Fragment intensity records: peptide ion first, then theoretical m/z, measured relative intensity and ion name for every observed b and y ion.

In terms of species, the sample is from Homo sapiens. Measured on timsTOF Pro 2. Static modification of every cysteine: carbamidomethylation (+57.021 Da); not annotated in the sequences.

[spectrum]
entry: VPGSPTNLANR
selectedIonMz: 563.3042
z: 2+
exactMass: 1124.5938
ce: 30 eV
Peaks
254.150 28.7 <b3>
289.162 19.9 <y2>
341.182 28.3 <b4>
360.199 19.5 <y3>
473.283 33.5 <y4>
539.282 23.9 <b6>
587.326 26.7 <y5>
653.325 19.1 <b7>
688.374 29.9 <y6>
766.409 4.0 <b8>
785.426 100.0 <y7>
837.446 16.3 <b9>
872.458 26.7 <y8>
929.480 85.3 <y9>
1026.533 29.9 <y10>

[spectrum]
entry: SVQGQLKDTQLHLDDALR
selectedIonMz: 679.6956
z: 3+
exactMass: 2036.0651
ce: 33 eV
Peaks
359.240 16.4 <y3>
420.222 5.8 <y7^2+>
474.267 59.8 <y4>
476.764 100.0 <y8^2+>
500.246 27.0 <b5>
540.793 35.4 <y9^2+>
589.294 75.1 <y5>
591.317 29.1 <y10^2+>
613.330 17.5 <b6>
648.831 48.7 <y11^2+>
668.354 45.0 <b12^2+>
702.378 23.3 <y6>
712.878 71.4 <y12^2+>
724.896 15.3 <b13^2+>
741.425 36.5 <b7>
769.420 18.5 <y13^2+>
782.410 38.1 <b14^2+>
839.437 20.6 <y7>
839.923 25.9 <b15^2+>
856.452 29.6 <b8>
875.442 43.4 <b16^2+>
952.521 22.2 <y8>
1080.580 33.3 <y9>
1085.559 22.2 <b10>
1181.627 20.1 <y10>
1198.643 12.2 <b11>
1296.654 23.8 <y11>

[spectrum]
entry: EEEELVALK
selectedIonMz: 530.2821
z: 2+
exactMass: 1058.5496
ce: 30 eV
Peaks
259.092 80.9 <b2>
260.197 61.1 <y2>
331.234 48.9 <y3>
388.135 46.6 <b3>
430.302 17.6 <y4>
543.386 100.0 <y5>
672.429 38.9 <y6>
801.472 93.9 <y7>
930.514 32.8 <y8>

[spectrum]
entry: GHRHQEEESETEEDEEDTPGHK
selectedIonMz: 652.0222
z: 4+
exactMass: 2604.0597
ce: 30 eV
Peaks
308.657 90.6 <b5^2+>
341.193 90.6 <y3>
351.189 36.5 <b3>
437.699 40.0 <b7^2+>
438.246 47.1 <y4>
456.707 61.2 <y8^2+>
488.248 28.2 <b4>
502.221 50.0 <b8^2+>
514.220 52.3 <y9^2+>
539.294 36.5 <y5>
545.737 56.5 <b9^2+>
610.258 64.7 <b10^2+>
616.306 38.2 <b5>
643.263 77.6 <y11^2+>
654.321 77.1 <y6>
660.782 52.9 <b11^2+>
693.786 28.8 <y12^2+>
725.303 100.0 <b12^2+>
783.363 40.0 <y7>
789.824 58.3 <b13^2+>
801.824 39.4 <y14^2+>
847.338 45.3 <b14^2+>
874.391 28.8 <b7>
911.859 28.8 <b15^2+>
912.406 27.6 <y8>
976.380 34.1 <b16^2+>
1003.434 24.1 <b8>
1027.433 25.9 <y9>
1033.894 31.2 <b17^2+>
1084.418 43.5 <b18^2+>
1090.466 15.3 <b9>
1156.475 19.4 <y10>
1219.509 55.9 <b10>

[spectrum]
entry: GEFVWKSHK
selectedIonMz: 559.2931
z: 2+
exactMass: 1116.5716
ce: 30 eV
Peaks
284.172 42.8 <y2>
334.140 60.2 <b3>
371.204 96.9 <y3>
433.208 65.3 <b4>
499.299 100.0 <y4>
619.287 39.8 <b5>
685.378 57.1 <y5>
784.446 58.2 <y6>
834.414 44.9 <b7>
931.515 81.6 <y7>
971.473 52.1 <b8>

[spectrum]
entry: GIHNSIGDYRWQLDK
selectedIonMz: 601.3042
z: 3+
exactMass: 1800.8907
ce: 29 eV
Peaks
308.172 100.0 <b3>
504.767 94.0 <y7^2+>
509.247 11.9 <b5>
647.333 46.4 <y10^2+>
689.362 33.3 <y5>
690.849 91.7 <y11^2+>
747.870 85.7 <y12^2+>
770.886 98.8 <b13^2+>
794.379 64.3 <b8>
828.400 51.2 <b14^2+>
845.463 29.8 <y6>
1180.575 29.8 <y9>

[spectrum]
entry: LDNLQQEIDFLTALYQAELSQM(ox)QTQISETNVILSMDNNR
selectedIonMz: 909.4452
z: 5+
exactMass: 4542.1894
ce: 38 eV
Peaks
229.118 15.5 <b2>
343.161 21.7 <b3>
403.205 17.3 <y3>
425.198 24.9 <y7^2+>
456.245 10.1 <b4>
481.740 2.2 <y8^2+>
518.232 31.2 <y4>
531.274 11.9 <y9^2+>
584.304 11.1 <b5>
588.296 21.1 <y10^2+>
649.272 33.2 <y5>
712.362 15.3 <b6>
736.304 100.0 <y6>
746.857 17.1 <y13^2+>
803.399 22.9 <y14^2+>
841.405 28.0 <b7>
849.388 76.8 <y7>
867.428 25.6 <y15^2+>
917.952 10.3 <y16^2+>
954.489 15.7 <b8>
962.472 44.5 <y8>
1055.499 14.7 <y18^2+>
1061.541 15.7 <y9>
1069.516 15.5 <b9>
1175.584 2.4 <y10>
1216.584 23.9 <b10>
1219.586 20.3 <y21^2+>
1276.631 10.3 <y11>
1329.668 7.0 <b11>
1405.674 12.1 <y12>
1430.716 8.1 <b12>
1492.706 5.8 <y13>
1501.753 4.6 <b13>
1614.837 9.9 <b14>

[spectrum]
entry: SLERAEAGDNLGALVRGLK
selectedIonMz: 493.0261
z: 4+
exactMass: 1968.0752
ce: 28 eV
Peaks
317.218 71.8 <y3>
473.319 70.8 <y4>
486.267 32.0 <b4>
520.832 23.3 <y10^2+>
572.388 61.2 <y5>
606.857 54.3 <y12^2+>
685.472 81.5 <y6>
686.347 46.6 <b6>
756.509 56.3 <y7>
757.384 100.0 <b7>
813.531 58.3 <y8>
929.432 63.1 <b9>
1040.657 23.3 <y10>
1043.475 21.4 <b10>

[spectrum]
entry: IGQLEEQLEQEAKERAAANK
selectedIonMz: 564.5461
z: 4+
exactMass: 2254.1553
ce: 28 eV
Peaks
299.171 41.0 <b3>
380.209 52.1 <y7^2+>
412.255 41.9 <b4>
479.775 73.5 <y9^2+>
541.298 47.0 <b5>
544.296 74.4 <y10^2+>
608.326 25.6 <y11^2+>
672.847 56.4 <y12^2+>
729.389 34.2 <y13^2+>
759.411 29.9 <y7>
793.418 100.0 <y14^2+>
798.399 35.9 <b7>
857.940 38.5 <y15^2+>
887.506 29.1 <y8>
922.461 30.8 <y16^2+>
958.543 39.3 <y9>
979.003 64.9 <y17^2+>
1344.687 8.5 <y12>

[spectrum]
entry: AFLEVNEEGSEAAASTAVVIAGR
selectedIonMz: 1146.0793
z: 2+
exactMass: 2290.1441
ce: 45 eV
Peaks
303.178 41.8 <y3>
416.262 61.8 <y4>
461.239 61.8 <b4>
515.330 61.8 <y5>
560.308 58.2 <b5>
614.398 63.6 <y6>
674.351 34.5 <b6>
685.436 23.6 <y7>
786.483 51.8 <y8>
803.393 49.1 <b7>
873.515 59.1 <y9>
932.436 100.0 <b8>
944.552 21.8 <y10>
1015.589 39.1 <y11>
1076.490 75.4 <b10>
1086.627 87.3 <y12>
1205.532 32.7 <b11>
1215.669 10.0 <y13>
1276.569 24.5 <b12>
1347.606 40.9 <b13>
1359.723 31.8 <y15>
1418.643 10.0 <b14>
1677.760 37.3 <b17>

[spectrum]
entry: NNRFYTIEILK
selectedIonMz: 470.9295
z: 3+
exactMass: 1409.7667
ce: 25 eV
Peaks
260.197 53.6 <y2>
373.281 25.4 <y3>
385.194 63.0 <b3>
398.690 81.9 <b6^2+>
502.324 100.0 <y4>
532.263 59.4 <b4>
591.848 56.5 <y9^2+>
615.408 89.1 <y5>
648.869 74.7 <y10^2+>
695.326 37.7 <b5>
716.455 89.8 <y6>
796.374 40.6 <b6>
879.519 50.0 <y7>
909.458 8.7 <b7>
1038.500 38.4 <b8>

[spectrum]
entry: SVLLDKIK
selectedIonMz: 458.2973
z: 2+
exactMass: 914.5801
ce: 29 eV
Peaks
260.197 4.0 <y2>
300.192 2.7 <b3>
388.292 10.5 <y3>
503.319 15.3 <y4>
528.303 1.7 <b5>
616.403 37.3 <y5>
729.487 100.0 <y6>
769.482 1.4 <b7>
828.555 2.7 <y7>

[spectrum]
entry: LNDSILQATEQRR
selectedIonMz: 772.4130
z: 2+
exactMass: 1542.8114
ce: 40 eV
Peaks
343.161 79.0 <b3>
459.279 34.6 <y3>
588.321 79.0 <y4>
760.406 100.0 <y6>
784.420 39.5 <b7>
855.457 59.3 <b8>
888.465 55.6 <y7>
1001.549 56.8 <y8>
1114.633 24.7 <y9>